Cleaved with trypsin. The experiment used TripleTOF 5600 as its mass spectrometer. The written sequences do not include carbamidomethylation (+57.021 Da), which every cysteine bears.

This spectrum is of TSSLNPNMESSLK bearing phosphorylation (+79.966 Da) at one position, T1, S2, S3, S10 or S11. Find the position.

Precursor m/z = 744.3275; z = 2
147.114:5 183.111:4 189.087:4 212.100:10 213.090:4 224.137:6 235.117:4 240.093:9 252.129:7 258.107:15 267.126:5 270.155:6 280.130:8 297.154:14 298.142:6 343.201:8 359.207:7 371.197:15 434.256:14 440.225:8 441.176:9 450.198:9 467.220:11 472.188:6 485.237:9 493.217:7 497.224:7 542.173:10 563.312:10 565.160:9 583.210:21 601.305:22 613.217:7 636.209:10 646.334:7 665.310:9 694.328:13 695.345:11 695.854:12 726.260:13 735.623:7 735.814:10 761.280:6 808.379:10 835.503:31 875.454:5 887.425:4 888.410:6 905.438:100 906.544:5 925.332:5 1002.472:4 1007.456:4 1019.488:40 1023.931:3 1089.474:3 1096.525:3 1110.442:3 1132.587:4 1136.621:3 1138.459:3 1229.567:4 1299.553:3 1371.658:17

b(2) at 189.087 and y(11) at 1299.553: consistent with S3, not with S2. Modification at S3 explains b(2) at 189.087 and y(11) at 1299.553; modification at T1 does not. Take b(5) at 583.210, y(8) at 905.438 and y(9) at 1019.488: this evidence fits S3 and not S10. The peptide is TSS[Phospho]LNPNMESSLK; the site is S3.

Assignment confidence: 0.95
Peaks accounted for: 147.114: y(1), 189.087: b(2), 212.100: int. NP, 258.107: b(3)-H3PO4, 371.197: b(4)-H3PO4, 434.256: y(4), 472.188: int. PNME, 485.237: b(5)-H3PO4, 563.312: y(5), 583.210: b(5), 601.305: y(11)-H3PO4 2+, 695.345: p-H3PO4 2+, 735.814: p-NH3 2+, 808.379: y(7), 887.425: y(8)-H2O, 888.410: y(8)-NH3, 905.438: y(8), 925.332: b(8), 1002.472: y(9)-NH3, 1019.488: y(9), 1132.587: y(10), 1299.553: y(11)